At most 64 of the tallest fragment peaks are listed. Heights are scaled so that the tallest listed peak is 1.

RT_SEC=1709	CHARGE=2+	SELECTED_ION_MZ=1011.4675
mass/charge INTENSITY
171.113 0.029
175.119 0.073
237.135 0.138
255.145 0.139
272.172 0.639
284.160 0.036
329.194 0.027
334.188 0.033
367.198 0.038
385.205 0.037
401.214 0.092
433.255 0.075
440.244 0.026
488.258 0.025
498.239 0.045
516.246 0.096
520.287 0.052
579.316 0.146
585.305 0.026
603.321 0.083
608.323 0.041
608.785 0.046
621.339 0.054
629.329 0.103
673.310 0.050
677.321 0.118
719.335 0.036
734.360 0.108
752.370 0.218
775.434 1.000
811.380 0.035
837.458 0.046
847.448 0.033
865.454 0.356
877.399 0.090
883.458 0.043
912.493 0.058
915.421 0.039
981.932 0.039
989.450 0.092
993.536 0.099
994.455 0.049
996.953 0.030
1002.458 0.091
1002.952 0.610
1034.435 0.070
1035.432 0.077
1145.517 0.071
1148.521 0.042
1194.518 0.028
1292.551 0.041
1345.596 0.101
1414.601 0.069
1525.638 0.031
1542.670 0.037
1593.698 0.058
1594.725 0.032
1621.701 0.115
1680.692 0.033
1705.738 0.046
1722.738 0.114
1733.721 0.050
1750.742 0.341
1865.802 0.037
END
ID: RVSHQGYSTEAEFEEPR
Confidence in the match: 99%
Could also be: n/a
Modified residues: none; Chemical formula: C86H128N26O31; Monoisotopic mass: 2020.9239 Da; Precursor mass error: -1.7 ppm; Matched intensity: 44%; Cleavages seen: 10 of 16; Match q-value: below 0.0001; Organism: Homo sapiens
Explained peaks:
y1 175.119
y2-17 255.145
y2 272.172
y3 401.214
b5 608.323
b11^2 608.785
b12^2 673.310
y5 677.321
b14^2 811.380
y7 877.399
b16-18^2 915.421
precursor-18^2 1002.458
precursor-17^2 1002.952
b10 1145.517
y10 1194.518
b12 1345.596
y12 1414.601
y13-17 1525.638
y13 1542.670
b14 1621.701
b15-17 1733.721
b15 1750.742
y16 1865.802

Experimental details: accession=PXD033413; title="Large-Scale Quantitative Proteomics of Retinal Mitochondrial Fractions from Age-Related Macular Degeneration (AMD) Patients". The sample was prepared from Homo sapiens. The sample: material: retinal pigment epithelium, organelle-enriched fraction; clinical group: early AMD (Minnesota Grading System stage 2). The protein sample was treated with trypsin for digestion. The instrument in this experiment was Orbitrap Fusion Lumos.